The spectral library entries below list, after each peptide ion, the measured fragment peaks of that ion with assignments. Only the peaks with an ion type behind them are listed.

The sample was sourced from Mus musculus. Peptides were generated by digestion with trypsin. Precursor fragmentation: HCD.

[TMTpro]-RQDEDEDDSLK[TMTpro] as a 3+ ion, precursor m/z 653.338
> 245.08 0.071 <int(DE)>
> 305.21 0.071 <cleaved tag>
> 352.70 0.610 <b3^2>
> 417.23 0.109 <b4^2>
> 451.32 0.888 <y1>
> 474.74 1.000 <b5^2>
> 539.26 0.201 <b6^2>
> 564.40 0.249 <y2>
> 596.77 0.921 <b7^2>
> 647.33 0.334 <p-H2O^3>
> 651.44 0.833 <y3>
> 687.37 0.101 <b3-NH3>
> 688.80 0.113 <b9-H2O^2>
> 697.80 0.401 <b9^2>
> 704.40 0.157 <b3>
> 740.35 0.108 <y10-H2O^2>
> 745.34 0.119 <b10-H2O^2>
> 754.34 0.184 <b10^2>
> 766.46 0.530 <y4>
> 816.42 0.091 <b4-NH3>
> 881.49 0.170 <y5>
> 931.44 0.074 <b5-NH3>
> 948.47 0.222 <b5>
> 992.52 0.070 <y6-H2O>
> 1010.53 0.415 <y6>
> 1077.51 0.068 <b6>
> 1125.56 0.107 <y7>
> 1192.54 0.186 <b7>
> 1254.60 0.221 <y8>
> 1307.57 0.322 <b8>
> 1394.60 0.107 <b9>
> 1479.69 0.122 <y10-H2O>
> 1507.68 0.145 <b10>
Assignment confidence: 99%

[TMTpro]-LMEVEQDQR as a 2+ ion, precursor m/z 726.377
> 157.11 0.016 <y1-H2O>
> 158.09 0.026 <y1-NH3>
> 175.12 0.119 <y1>
> 244.09 0.019 <int(QD)>
> 261.09 0.013 <int(ME)>
> 285.17 0.037 <y2-H2O>
> 286.15 0.077 <y2-NH3>
> 303.18 1.000 <y2>
> 305.21 0.043 <cleaved tag>
> 390.30 0.038 <a1>
> 401.18 0.022 <y3-NH3>
> 418.21 0.016 <y3>
> 418.30 0.149 <b1>
> 529.24 0.013 <y4-NH3>
> 546.26 0.100 <y4>
> 549.34 0.060 <b2>
> 650.39 0.020 <a3>
> 675.31 0.035 <y5>
> 678.38 0.176 <b3>
> 717.37 0.032 <p-H2O^2>
> 717.86 0.034 <p-NH3^2>
> 749.46 0.017 <a4>
> 774.37 0.097 <y6>
> 777.45 0.143 <b4>
> 878.50 0.015 <a5>
> 903.42 0.051 <y7>
> 906.49 0.146 <b5>
> 1034.46 0.174 <y8>
> 1034.55 0.054 <b6>
> 1149.58 0.542 <b7>
> 1277.63 0.038 <b8>
Assignment confidence: 99%